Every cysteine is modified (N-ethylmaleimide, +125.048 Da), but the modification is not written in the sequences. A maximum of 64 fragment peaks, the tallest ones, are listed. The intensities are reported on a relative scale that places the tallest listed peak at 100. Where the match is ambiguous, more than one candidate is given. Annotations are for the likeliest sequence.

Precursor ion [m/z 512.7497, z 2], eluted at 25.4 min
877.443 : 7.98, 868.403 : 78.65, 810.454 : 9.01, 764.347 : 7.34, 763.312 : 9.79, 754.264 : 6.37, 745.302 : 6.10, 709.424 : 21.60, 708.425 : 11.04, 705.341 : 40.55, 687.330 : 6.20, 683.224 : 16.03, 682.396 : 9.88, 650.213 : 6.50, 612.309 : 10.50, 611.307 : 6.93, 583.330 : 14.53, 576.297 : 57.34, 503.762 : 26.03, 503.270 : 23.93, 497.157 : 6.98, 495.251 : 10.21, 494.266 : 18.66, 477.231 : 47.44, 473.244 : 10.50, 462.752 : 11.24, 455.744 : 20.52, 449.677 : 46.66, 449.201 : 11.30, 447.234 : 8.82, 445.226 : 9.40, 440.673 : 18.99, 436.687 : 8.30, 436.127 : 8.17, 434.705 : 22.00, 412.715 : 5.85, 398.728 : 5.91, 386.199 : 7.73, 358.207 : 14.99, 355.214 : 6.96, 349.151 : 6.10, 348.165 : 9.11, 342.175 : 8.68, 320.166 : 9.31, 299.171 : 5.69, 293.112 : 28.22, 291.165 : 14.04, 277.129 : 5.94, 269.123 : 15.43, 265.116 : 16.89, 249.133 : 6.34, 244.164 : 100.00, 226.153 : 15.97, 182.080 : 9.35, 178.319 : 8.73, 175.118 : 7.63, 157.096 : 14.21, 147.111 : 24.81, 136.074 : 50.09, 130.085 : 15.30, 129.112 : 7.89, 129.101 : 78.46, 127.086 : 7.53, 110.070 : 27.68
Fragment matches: 147.111: y1 | 291.165: y3 | 477.231: y5 | 576.297: y6 | 705.341: y7 | 868.403: y8 | 434.705: y8^2+ | 157.096: b2 | 449.201: b4 | 130.085: y1-NH3 | 687.330: y7-H2O | 129.101: a2 | 265.116: int YE-CO | 293.112: int YE | 136.074: immonium Y
Best match: GVYEVGESGK (prob. 99%)
Modified residues: none
Elemental formula: C44H69N11O17
Mass error: -2.4 ppm
Cleavages seen: 6 of 9
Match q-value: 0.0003
Protein match: Nucleoporin nup189 (FGENESH: predicted gene_14.92, A0A0K3CTW7)
Organism: Rhodotorula toruloides
Precursor neutral mass: 1023.485 Da
Residues the ladder does not order: G1-V2, G6-E7, S8-G9

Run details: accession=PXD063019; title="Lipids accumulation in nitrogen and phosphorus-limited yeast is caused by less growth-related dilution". The study's record names Yarrowia lipolytica and Rhodotorula toruloides. Conditions of this sample: strain: IFO0880; material: cells; method: label-free data-dependent acquisition, Orbitrap Fusion Lumos. Enzyme used for proteolysis: trypsin. Fragmentation mode: HCD.